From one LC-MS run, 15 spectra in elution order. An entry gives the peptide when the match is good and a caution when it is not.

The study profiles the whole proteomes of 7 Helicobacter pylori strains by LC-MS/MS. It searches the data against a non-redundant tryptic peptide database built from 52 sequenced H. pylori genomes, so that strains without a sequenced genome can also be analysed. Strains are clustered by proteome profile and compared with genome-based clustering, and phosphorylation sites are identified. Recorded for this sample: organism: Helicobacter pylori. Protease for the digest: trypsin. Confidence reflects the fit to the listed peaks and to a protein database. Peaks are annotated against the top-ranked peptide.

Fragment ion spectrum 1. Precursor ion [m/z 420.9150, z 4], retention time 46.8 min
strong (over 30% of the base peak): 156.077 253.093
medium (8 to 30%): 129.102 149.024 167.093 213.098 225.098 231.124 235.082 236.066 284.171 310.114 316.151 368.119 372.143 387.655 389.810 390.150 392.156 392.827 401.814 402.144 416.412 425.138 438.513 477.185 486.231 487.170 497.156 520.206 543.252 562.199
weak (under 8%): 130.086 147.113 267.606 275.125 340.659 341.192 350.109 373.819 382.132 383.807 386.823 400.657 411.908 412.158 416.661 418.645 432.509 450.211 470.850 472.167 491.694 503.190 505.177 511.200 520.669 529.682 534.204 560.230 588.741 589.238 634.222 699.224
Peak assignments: y1 = 156.08, a2 = 225.10, b2-H2O = 235.08, b2 = 253.09, y2 = 284.17, int(H(cam)D) = 310.11, b3-H2O = 350.11, b3 = 368.12, int(HDH) = 390.15, y12⁴⁺ = 392.16, y9³⁺ = 392.83, prec-H2O⁴⁺ = 416.41, prec-NH3⁴⁺ = 416.66, y10³⁺ = 438.51, b7²⁺ = 472.17, a4 = 477.19, y4 = 486.23, b4-H2O = 487.17, y8²⁺ = 491.69, b4 = 505.18, b8-H2O²⁺ = 520.67, b8²⁺ = 529.68, int(DHH(cam)D) = 562.20, y9²⁺ = 588.74, y9²⁺ M+1 = 589.24
Putative peptide: DHDHH(cam)DEDHSDKH (20%) or DHDHHDEDH(cam)SDKH (15%) or DHDHHDEDHSDKH(cam) (10%) or DHDH(cam)HDEDHSDKH (5%)

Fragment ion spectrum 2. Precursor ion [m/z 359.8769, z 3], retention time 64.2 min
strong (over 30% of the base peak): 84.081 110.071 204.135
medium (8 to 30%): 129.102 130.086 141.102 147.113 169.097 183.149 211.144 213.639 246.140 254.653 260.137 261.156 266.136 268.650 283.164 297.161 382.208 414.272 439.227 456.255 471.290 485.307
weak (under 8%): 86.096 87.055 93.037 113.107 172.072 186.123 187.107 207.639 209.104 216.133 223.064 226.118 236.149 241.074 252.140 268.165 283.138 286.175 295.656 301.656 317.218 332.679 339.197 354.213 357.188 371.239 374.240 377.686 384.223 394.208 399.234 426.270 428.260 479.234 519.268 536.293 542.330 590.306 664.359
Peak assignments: Imm-K-NH3 = 84.08, Imm-L/I = 86.10, Imm-N = 87.06, Imm-H = 110.07, y1-H2O = 129.10, y1-NH3 = 130.09, y1 = 147.11, b1 = 186.12, y2-NH3 = 187.11, y2 = 204.14, y4²⁺ = 207.64, b2-NH3 = 226.12, int(PIG) = 268.17, b5²⁺ = 297.16, y3 = 317.22, b6²⁺ = 332.68, b3 = 357.19, y4 = 414.27, a4 = 428.26, b4-NH3 = 439.23, b4 = 456.26, y5 = 485.31
Putative peptide: (cam)-KGNVHAPIGK (50%) or K(cam)GNVHAPIGK (10%) or KGNVH(cam)APIGK (10%)

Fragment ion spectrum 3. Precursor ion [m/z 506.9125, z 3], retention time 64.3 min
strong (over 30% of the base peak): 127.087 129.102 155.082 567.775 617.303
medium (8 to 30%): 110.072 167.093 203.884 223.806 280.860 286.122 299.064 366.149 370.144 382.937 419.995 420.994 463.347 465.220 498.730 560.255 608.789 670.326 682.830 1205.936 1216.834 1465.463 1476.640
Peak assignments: Imm-H = 110.07, a2 = 127.09, y1-H2O = 129.10, b2 = 155.08, b3 = 286.12, int(GNH(cam)) = 366.15, int(VGNH(cam)) = 465.22, y10²⁺ = 567.78, y11-NH3²⁺ = 608.79, y11²⁺ = 617.30, y6 = 670.33, y12²⁺ = 682.83
Putative peptide: GPMVGNH(cam)VSHANNK (35%)

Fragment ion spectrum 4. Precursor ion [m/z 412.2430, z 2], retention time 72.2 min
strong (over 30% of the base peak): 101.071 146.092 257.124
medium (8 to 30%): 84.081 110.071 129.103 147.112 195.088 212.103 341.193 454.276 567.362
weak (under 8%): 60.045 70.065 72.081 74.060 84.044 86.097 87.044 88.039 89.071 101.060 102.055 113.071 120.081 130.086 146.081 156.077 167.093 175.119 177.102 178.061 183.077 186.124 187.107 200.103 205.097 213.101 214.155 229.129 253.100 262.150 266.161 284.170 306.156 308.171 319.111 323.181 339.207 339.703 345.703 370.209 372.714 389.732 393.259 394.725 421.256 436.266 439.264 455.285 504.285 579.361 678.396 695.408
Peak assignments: Imm-Q-NH3 = 84.04, Imm-K-NH3 = 84.08, Imm-L/I = 86.10, a1 = 101.07, Imm-H = 110.07, y1-H2O = 129.10, y1-NH3 = 130.09, y1 = 147.11, int(GH-CO) = 167.09, int(GH) = 195.09, a2 = 229.13, b2 = 257.12, y2-H2O = 266.16, y2 = 284.17, int(LGH) = 308.17, y3-H2O = 323.18, y6-NH3²⁺ = 339.70, y3 = 341.19, b3 = 370.21, int(ILGH) = 421.26, y4-H2O = 436.27, y4 = 454.28, y5 = 567.36, y6-NH3 = 678.40
Putative peptide: (cam)-AQILGHK (75%)

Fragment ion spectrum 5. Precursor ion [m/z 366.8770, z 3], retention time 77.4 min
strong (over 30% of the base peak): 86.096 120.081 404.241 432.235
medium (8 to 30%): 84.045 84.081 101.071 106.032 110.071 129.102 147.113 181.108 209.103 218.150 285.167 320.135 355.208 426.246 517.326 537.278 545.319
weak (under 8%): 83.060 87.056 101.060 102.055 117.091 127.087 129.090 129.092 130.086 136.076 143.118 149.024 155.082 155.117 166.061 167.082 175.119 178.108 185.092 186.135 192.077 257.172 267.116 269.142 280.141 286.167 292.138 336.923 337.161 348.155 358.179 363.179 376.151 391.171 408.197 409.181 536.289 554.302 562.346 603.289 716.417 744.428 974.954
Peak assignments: Imm-Q-NH3 = 84.05, Imm-K-NH3 = 84.08, Imm-L/I = 86.10, Imm-Q = 101.07, Imm-H = 110.07, Imm-F = 120.08, y1-H2O = 129.10, y1-NH3 = 130.09, y1 = 147.11, y3²⁺ = 178.11, int(AH-CO) = 181.11, a1 = 186.14, int(AH) = 209.10, y2 = 218.15, a2 = 257.17, y5-NH3²⁺ = 269.14, int(AHA) = 280.14, b2 = 285.17, int(QAH) = 337.16, y3 = 355.21, a3 = 404.24, int(QAHA) = 408.20, y4 = 426.25, b3 = 432.24, a4 = 517.33, y5-NH3 = 537.28, b4 = 545.32, y5 = 554.30
Putative peptide: (cam)-RAFIQAHAK (65%)

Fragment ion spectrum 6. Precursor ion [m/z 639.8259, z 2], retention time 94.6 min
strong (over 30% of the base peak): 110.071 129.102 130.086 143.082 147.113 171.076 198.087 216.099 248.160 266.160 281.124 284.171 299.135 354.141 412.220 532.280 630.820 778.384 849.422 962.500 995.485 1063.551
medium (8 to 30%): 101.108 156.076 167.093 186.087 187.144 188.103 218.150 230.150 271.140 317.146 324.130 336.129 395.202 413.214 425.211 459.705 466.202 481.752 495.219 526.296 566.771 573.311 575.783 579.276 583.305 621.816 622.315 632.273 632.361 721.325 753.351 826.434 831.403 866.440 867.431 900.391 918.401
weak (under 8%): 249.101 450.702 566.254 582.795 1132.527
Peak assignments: Imm-K = 101.11, Imm-H = 110.07, y1-H2O = 129.10, y1-NH3 = 130.09, y1 = 147.11, a2 = 188.10, b2-H2O = 198.09, b2 = 216.10, y2-H2O = 266.16, y2 = 284.17, b3-H2O = 299.14, b3 = 317.15, int(AHD) = 324.13, y3-H2O = 395.20, b4-H2O = 412.22, y3 = 413.21, y7²⁺ = 425.21, y8²⁺ = 481.75, int(HDIE) = 495.22, y4 = 526.30, y9²⁺ = 532.28, b10²⁺ = 566.77, y10²⁺ = 582.80, prec-H2O²⁺ = 630.82, b7 = 753.35, y6 = 778.38, y7-H2O = 831.40, y7 = 849.42, b8 = 866.44, y8 = 962.50, b9 = 995.49, y9 = 1063.55, b10 = 1132.53
Putative peptide: (cam)-GTTIAHDIEHK (90%)

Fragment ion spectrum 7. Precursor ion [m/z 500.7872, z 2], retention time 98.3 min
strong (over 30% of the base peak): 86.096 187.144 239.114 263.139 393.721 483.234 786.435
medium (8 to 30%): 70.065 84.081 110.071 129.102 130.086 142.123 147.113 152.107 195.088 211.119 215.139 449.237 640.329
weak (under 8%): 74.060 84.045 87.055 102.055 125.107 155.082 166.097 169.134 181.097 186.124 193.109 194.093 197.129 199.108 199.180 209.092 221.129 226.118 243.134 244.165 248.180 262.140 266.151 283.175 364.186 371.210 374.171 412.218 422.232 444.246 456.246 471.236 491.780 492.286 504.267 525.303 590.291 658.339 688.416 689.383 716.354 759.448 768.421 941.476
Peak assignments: Imm-P = 70.07, Imm-T = 74.06, Imm-E-H2O = 84.05, Imm-K-NH3 = 84.08, Imm-L/I = 86.10, Imm-E = 102.06, y1-H2O = 129.10, y1-NH3 = 130.09, y1 = 147.11, a2 = 187.14, b2-H2O = 197.13, b2 = 215.14, y2 = 262.14, y6²⁺ = 393.72, int(PK(cam)E) = 412.22, y7²⁺ = 444.25, prec-H2O²⁺ = 491.78, y4 = 504.27, int(PK(cam)EL) = 525.30, int(PK(cam)ELD) = 640.33, y5 = 689.38, y6-H2O = 768.42, y6 = 786.44
Putative peptide: LTPK(cam)ELDK (75%)

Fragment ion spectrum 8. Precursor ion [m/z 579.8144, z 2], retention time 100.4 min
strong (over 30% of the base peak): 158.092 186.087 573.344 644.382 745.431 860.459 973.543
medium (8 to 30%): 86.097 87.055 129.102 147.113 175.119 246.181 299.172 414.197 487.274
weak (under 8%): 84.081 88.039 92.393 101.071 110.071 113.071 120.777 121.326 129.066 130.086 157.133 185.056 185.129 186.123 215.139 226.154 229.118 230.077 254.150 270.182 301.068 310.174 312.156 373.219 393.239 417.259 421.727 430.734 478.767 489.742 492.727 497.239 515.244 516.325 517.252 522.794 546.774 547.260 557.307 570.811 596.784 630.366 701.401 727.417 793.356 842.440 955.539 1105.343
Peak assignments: Imm-K-NH3 = 84.08, Imm-L/I = 86.10, a1 = 87.06, Imm-D = 88.04, int(AG-CO) = 101.07, int(AG) = 129.07, int(AL-CO) = 157.13, a2 = 158.09, y1 = 175.12, int(AL) = 185.13, b2 = 186.09, int(LD) = 229.12, b3 = 299.17, y7²⁺ = 373.22, b4 = 414.20, y3 = 417.26, y8-H2O²⁺ = 421.73, y8²⁺ = 430.73, y9-NH3²⁺ = 478.77, y9²⁺ = 487.27, b5-H2O = 497.24, b5 = 515.24, y4 = 516.33, y10²⁺ = 522.79, prec-H2O²⁺ = 570.81, y5 = 573.34, y6 = 644.38, y7-H2O = 727.42, y7 = 745.43, y8-H2O = 842.44, y8 = 860.46, y9-H2O = 955.54, y9 = 973.54
Putative peptide: (cam)-GALDTAGVNKR (85%)

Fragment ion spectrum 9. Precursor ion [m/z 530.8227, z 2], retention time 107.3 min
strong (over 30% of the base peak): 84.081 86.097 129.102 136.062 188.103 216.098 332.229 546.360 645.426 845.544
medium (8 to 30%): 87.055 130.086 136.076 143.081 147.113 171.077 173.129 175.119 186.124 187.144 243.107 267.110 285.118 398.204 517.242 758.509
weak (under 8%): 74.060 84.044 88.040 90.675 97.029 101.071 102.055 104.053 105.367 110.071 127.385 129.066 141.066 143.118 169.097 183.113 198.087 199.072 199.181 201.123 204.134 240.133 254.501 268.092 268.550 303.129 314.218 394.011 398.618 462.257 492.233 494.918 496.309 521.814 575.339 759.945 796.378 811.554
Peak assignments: Imm-T = 74.06, Imm-K-NH3 = 84.08, Imm-L/I = 86.10, a1 = 87.06, y1-H2O = 129.10, y1-NH3 = 130.09, y1 = 147.11, int(SI-CO) = 173.13, int(SI-H2O) = 183.11, a2 = 188.10, b2-H2O = 198.09, b2-NH3 = 199.07, int(SI) = 201.12, b2 = 216.10, b3-H2O = 285.12, b3 = 303.13, y2-H2O = 314.22, y2 = 332.23, b4-H2O = 398.20, prec-H2O²⁺ = 521.81, y4 = 546.36, y5 = 645.43, y6 = 758.51, y7 = 845.54
Putative peptide: NTSIVTIK(cam)K (75%)

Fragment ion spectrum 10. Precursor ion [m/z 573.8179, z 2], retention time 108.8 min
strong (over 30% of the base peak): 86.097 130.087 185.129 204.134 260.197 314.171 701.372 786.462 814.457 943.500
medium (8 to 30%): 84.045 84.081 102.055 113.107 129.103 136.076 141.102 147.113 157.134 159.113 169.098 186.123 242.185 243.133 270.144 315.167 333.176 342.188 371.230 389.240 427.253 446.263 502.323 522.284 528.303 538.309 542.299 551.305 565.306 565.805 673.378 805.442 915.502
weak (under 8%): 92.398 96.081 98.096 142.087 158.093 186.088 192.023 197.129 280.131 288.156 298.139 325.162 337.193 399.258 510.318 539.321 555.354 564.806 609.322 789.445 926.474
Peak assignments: Imm-E-H2O = 84.05, Imm-L/I = 86.10, Imm-E = 102.06, Imm-Y = 136.08, a2 = 158.09, b2 = 186.09, y1-H2O = 186.12, y1 = 204.13, y2-H2O = 315.17, b3-NH3 = 325.16, y2 = 333.18, b3 = 342.19, y3 = 446.26, a5 = 510.32, b5 = 538.31, prec-H2O²⁺ = 564.81, prec-NH3²⁺ = 565.31, prec-NH3²⁺ M+1 = 565.81, y4 = 609.32, a6 = 673.38, b6 = 701.37, a7 = 786.46, y6 = 805.44, b7 = 814.46, a8 = 915.50, b8-NH3 = 926.47, b8 = 943.50
Putative peptide: NARPVYLEK(cam) (70%)

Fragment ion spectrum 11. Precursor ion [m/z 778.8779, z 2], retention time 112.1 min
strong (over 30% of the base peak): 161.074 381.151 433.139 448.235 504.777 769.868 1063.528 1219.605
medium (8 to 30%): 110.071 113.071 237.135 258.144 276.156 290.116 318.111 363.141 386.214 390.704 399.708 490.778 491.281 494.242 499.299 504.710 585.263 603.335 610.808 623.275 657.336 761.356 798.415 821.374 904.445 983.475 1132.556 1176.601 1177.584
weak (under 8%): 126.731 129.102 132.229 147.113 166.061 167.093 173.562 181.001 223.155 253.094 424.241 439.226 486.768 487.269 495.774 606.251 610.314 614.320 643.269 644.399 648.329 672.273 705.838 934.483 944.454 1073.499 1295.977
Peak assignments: Imm-H = 110.07, y1-H2O = 129.10, y1 = 147.11, y2-H2O = 258.14, y2 = 276.16, b3-H2O = 363.14, b3 = 381.15, b4 = 494.24, y4 = 585.26, b5-NH3 = 606.25, b5 = 623.28, y10-H2O²⁺ = 648.33, y10²⁺ = 657.34, y11-NH3²⁺ = 705.84, prec-H2O²⁺ = 769.87, y6 = 821.37, y7 = 934.48, y8 = 1063.53, y9 = 1176.60
Putative peptide: ENHLEIHVH(cam)DEK (60%) or ENHLEIHVHD(cam)EK (10%)

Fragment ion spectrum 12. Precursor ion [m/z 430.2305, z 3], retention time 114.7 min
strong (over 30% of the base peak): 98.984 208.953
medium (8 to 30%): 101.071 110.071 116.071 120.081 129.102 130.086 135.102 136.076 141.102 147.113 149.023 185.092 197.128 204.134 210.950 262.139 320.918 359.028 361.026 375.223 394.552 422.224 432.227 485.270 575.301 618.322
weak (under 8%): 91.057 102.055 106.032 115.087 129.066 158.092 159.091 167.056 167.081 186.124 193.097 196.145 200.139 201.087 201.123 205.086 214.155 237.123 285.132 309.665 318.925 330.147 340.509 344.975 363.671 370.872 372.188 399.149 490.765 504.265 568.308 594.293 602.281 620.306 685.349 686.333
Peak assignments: Imm-Q = 101.07, Imm-E = 102.06, y1-H2O = 129.10, y1-NH3 = 130.09, y1 = 147.11, b1 = 186.12, y2 = 262.14, b3 = 372.19, y3 = 375.22, b4 = 485.27, y4 = 504.27, b5-H2O = 568.31, y5 = 575.30, y6-H2O = 685.35, y6-NH3 = 686.33
Putative peptide: (cam)-KGEITQAELDK (45%) or KGE(cam)ITQAELDK (15%) or K(cam)GEITQAELDK (15%)

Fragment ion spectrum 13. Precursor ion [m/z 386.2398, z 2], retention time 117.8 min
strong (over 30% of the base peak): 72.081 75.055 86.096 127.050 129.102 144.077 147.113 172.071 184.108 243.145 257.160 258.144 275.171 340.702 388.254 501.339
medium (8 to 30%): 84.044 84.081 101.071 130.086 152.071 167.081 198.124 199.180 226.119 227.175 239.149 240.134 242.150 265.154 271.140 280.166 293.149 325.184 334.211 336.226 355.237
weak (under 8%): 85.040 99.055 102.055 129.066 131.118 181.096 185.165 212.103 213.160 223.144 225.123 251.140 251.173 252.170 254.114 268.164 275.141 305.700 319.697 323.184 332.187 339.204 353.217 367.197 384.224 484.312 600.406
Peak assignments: Imm-V = 72.08, Imm-K-NH3 = 84.08, Imm-L/I = 86.10, int(GA-CO) = 101.07, int(GA) = 129.07, y1-H2O = 129.10, y1-NH3 = 130.09, a1 = 144.08, y1 = 147.11, b1 = 172.07, int(VL-CO) = 185.17, int(VL) = 213.16, int(LGA) = 242.15, a2 = 243.15, y5²⁺ = 251.17, b2-NH3 = 254.11, b2 = 271.14, b3-NH3 = 367.20, b3 = 384.22, y4 = 388.25, y5-NH3 = 484.31, y5 = 501.34, y6 = 600.41
Putative peptide: (cam)-NVLGAIK (70%)

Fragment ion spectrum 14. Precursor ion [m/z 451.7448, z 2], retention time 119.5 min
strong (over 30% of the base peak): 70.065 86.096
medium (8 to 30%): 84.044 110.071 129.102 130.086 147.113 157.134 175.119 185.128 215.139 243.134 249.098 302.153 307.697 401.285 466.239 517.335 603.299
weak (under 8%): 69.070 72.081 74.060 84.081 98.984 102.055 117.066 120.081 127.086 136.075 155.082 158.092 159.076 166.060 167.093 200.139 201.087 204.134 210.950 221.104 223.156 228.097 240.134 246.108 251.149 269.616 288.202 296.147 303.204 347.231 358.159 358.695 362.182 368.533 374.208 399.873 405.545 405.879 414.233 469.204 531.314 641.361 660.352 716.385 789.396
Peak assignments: Imm-V = 72.08, Imm-E-H2O = 84.04, Imm-K-NH3 = 84.08, Imm-L/I = 86.10, Imm-E = 102.06, y1-H2O = 129.10, y1-NH3 = 130.09, y1 = 147.11, a2 = 215.14, b2 = 243.13, int(EEV) = 358.16, y3-H2O = 414.23, y4 = 531.31, y5 = 660.35, y6 = 789.40
Putative peptide: IEEVE(cam)VK (45%)

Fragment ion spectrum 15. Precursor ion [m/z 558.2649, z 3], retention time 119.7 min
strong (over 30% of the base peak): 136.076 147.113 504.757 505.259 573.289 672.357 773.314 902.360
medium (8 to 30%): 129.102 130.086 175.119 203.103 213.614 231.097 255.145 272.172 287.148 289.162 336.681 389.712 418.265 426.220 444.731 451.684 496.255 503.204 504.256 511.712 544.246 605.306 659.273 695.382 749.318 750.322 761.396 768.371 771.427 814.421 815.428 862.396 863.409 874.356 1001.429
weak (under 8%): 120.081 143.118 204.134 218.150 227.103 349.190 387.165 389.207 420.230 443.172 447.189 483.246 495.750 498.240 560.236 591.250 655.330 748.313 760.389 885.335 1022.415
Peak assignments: Imm-F = 120.08, y1 = 175.12, y3²⁺ = 213.61, y4²⁺ = 287.15, y2 = 289.16, y5²⁺ = 336.68, b7²⁺ = 387.17, y3 = 426.22, b8-NH3²⁺ = 443.17, b8²⁺ = 451.68, b5 = 544.25, y4 = 573.29, y5-NH3 = 655.33, b6 = 659.27, y5 = 672.36, y6 = 771.43, b7 = 773.31, b8-NH3 = 885.34, b8 = 902.36, b9 = 1001.43
Putative peptide: (cam)-SRGADDNEVVFHNR (50%) or SRGAD(cam)DNEVVFHNR (10%)